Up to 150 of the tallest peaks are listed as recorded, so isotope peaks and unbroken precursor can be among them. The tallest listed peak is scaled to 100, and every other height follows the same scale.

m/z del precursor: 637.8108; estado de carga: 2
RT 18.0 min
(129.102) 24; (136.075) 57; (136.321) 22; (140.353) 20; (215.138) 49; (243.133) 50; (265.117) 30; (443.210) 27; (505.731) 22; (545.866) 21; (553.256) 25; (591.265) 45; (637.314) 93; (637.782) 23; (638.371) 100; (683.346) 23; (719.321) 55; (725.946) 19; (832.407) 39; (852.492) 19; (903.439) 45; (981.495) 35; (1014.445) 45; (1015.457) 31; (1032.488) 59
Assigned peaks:
215.138: a2
243.133: b2
443.210: b4
591.265: y4
719.321: y5
832.407: y6
903.439: y7
1032.488: y8
Candidate peptides:
#1 LEEALQC[Carbamidomethyl]QQR: 0.99
PTMs: carbamidomethylation on C7
Calculated monoisotopic mass: 1273.6085 Da
Share of listed intensity explained: 38%
Cleavages seen: 5 of 9
Species: Caenorhabditis elegans
Order taken from the database: L1-E2, C7-R10

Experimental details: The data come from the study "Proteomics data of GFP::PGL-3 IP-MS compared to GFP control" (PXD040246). Species sampled: Caenorhabditis elegans. Recorded for this sample: material: embryos; treatment: heat stress (26 °C); extract: GFP-Trap immunoprecipitation. The protease used was trypsin. Spectra were recorded on Orbitrap Exploris 480 using HCD fragmentation.